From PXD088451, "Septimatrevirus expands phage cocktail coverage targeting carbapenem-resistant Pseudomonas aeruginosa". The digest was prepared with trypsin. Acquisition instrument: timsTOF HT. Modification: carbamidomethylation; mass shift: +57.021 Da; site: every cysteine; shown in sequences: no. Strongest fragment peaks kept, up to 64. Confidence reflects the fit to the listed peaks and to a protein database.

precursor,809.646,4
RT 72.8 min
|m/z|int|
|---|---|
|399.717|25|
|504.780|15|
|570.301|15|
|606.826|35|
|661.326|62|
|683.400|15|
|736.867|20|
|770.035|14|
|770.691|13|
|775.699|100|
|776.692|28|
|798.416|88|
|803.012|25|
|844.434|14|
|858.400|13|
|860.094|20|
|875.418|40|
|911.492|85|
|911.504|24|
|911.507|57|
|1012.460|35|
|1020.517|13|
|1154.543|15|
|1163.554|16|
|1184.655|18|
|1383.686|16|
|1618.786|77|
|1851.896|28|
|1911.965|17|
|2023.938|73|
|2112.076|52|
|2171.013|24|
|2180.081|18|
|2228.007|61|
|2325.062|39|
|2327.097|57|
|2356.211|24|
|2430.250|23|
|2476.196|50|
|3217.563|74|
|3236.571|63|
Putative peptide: YHVVALDLPGFGDSSKPQQASYDVGTQAER
Est. probability: 90%
Chemical formula: C142H215N39O48; Calculated mass: 3234.5582 Da; Cleavages seen: 13 of 29; Order not shown by the fragments: Y1-A5, G12-D13, S14-Q18, A20-Y22, G25-R30
Ion assignments: 399.717 (b7 2+), 504.780 (b9 2+), 570.301 (b5), 606.826 (b11 2+), 661.326 (y6), 683.400 (b6), 775.699 (y22 3+), 798.416 (b7), 858.400 (y8-NH3), 875.418 (y8), 911.504 (b8), 1012.460 (y19 2+), 1020.517 (b19 2+), 1154.543 (y22-NH3 2+), 1851.896 (y17), 1911.965 (b18), 2023.938 (y19), 2171.013 (y20), 2180.081 (b21-H2O), 2228.007 (y21), 2325.062 (y22), 2476.196 (b23)